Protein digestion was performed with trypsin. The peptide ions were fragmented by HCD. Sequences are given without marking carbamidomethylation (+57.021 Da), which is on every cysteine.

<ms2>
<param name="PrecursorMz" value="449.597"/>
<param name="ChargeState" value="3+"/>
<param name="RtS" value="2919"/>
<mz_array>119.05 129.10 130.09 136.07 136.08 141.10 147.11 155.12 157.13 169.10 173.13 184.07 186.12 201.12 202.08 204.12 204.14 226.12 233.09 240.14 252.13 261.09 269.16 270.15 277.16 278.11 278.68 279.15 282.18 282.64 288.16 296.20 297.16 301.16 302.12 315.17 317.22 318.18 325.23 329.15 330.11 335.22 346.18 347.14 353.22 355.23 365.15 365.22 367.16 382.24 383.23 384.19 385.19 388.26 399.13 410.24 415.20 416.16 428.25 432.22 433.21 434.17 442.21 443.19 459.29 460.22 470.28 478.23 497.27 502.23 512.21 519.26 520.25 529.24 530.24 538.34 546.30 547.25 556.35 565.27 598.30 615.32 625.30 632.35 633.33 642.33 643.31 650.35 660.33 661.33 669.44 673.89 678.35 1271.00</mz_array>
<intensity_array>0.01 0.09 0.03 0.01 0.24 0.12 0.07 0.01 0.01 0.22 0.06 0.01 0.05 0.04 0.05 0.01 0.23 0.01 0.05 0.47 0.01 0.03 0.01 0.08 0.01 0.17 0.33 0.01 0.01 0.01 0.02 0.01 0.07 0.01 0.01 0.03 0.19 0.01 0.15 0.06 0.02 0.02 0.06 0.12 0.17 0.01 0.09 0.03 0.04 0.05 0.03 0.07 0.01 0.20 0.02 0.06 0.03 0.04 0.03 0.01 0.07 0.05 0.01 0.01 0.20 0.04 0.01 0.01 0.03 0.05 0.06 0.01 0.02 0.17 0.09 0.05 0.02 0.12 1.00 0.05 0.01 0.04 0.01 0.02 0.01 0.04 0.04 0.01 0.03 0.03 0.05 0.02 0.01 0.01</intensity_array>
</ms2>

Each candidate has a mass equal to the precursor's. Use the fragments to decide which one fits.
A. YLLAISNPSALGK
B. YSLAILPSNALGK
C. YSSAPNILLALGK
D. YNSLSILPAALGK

Choice D (YNSLSILPAALGK).

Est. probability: 99%
Fragment matches: [(129.10, "y(1)-H2O"), (130.09, "y(1)-NH3"), (136.08, "immonium Y"), (141.10, "PA-CO internal"), (147.11, "y(1)"), (169.10, "PA internal"), (173.13, "SL-CO internal"), (184.07, "NS-H2O internal"), (186.12, "y(2)-H2O"), (201.12, "SL internal"), (202.08, "NS internal"), (204.14, "y(2)"), (240.14, "PAA internal"), (261.09, "b(2)-NH3"), (270.15, "SLS-H2O internal"), (278.11, "b(2)"), (278.68, "y(6)++"), (282.18, "LPA internal"), (288.16, "SLS internal"), (297.16, "NSL-H2O internal"), (315.17, "NSL internal"), (317.22, "y(3)"), (335.22, "y(7)++"), (347.14, "b(3)-H2O"), (353.22, "LPAA internal"), (365.15, "b(3)"), (388.26, "y(4)"), (410.24, "PAALG internal"), (459.29, "y(5)"), (460.22, "b(4)-H2O"), (478.23, "b(4)"), (547.25, "b(5)-H2O"), (556.35, "y(6)"), (565.27, "b(5)"), (650.35, "a(6)"), (660.33, "b(6)-H2O"), (669.44, "y(7)"), (673.89, "p++"), (678.35, "b(6)")]